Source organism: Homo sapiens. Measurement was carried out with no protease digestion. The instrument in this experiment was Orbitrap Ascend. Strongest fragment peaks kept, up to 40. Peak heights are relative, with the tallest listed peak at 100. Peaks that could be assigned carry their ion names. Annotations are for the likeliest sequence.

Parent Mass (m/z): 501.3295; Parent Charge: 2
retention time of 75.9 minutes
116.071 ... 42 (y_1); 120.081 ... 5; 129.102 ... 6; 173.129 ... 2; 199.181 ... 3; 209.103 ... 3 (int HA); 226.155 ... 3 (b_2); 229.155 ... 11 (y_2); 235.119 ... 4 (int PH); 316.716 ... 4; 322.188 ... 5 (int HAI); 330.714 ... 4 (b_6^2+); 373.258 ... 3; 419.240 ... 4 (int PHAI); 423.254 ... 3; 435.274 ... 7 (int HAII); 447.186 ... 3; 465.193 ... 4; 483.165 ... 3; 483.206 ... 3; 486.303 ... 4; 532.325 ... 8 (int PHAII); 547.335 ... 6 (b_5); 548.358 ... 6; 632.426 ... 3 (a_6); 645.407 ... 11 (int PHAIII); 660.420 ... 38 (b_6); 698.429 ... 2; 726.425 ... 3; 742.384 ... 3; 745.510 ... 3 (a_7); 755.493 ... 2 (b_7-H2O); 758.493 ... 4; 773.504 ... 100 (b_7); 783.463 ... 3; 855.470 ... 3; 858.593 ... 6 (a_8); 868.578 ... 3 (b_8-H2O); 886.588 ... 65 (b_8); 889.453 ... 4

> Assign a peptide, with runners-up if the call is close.
KPHAIIILP
Posterior probability: 0.99

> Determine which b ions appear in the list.
b2, b5, b6, b7 and b8.

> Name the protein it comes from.
Mitogen-activated protein kinase kinase kinase kinase 4 (MAP4K4, O95819), residues 1118 to 1126.

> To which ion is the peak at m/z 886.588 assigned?
You are looking at b_8 at m/z 886.588, which corresponds to the first 8 residues (KPHAIIIL), charge 1+.

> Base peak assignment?
You are looking at b_7 at m/z 773.504, which corresponds to the first 7 residues (KPHAIII), charge 1+.